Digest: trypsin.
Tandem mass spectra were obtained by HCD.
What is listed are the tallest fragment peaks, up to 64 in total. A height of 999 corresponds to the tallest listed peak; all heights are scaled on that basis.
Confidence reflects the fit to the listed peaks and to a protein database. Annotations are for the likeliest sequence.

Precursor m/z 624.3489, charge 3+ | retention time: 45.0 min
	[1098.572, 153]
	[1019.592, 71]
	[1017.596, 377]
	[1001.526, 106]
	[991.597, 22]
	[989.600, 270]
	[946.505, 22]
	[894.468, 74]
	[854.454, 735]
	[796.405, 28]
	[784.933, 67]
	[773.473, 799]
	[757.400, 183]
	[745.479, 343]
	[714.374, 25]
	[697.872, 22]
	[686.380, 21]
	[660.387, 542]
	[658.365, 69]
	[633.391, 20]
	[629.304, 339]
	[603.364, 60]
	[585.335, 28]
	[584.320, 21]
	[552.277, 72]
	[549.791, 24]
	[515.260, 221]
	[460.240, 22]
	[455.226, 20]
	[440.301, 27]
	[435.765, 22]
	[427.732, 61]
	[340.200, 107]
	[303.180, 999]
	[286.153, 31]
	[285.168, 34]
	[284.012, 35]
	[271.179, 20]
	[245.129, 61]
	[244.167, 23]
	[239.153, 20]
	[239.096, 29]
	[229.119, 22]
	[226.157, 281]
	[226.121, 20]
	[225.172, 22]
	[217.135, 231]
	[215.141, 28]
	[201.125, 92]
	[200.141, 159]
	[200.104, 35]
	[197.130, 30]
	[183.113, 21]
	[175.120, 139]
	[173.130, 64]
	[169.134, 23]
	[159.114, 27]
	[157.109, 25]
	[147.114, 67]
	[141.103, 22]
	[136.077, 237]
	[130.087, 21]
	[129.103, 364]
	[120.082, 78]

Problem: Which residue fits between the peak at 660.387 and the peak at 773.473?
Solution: Delta = 113.086; match: leucine or isoleucine (L/I) (residue mass 113.084).

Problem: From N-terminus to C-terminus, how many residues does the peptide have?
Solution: 16 residues.

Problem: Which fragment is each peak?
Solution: y1+ (175.120); y2+ (303.180); y4+ (515.260); y5+ (629.304); y6+ (757.400); y7+ (854.454); y7++ (427.732); y8+ (1001.526); y9+ (1098.572); y9++ (549.791); b4+ (440.301); b5+ (603.364); b6+ (660.387); b7+ (773.473); b8++ (435.765); b9+ (1017.596); b14++ (784.933); y1-H2O+ (157.109); y2-H2O+ (285.168); y2-NH3+ (286.153); a7+ (745.479); a9+ (989.600); int(PF-CO) (217.135); int(PK) (226.157); int(PF) (245.129); int(PKN) (340.200); int(KNPD) (455.226); int(PKNPD) (552.277); int(PFPKN) (584.320); immonium F (120.082); immonium Y (136.077)

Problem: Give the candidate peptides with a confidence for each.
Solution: RIIGYGLPFPKNPDQR, probability 99%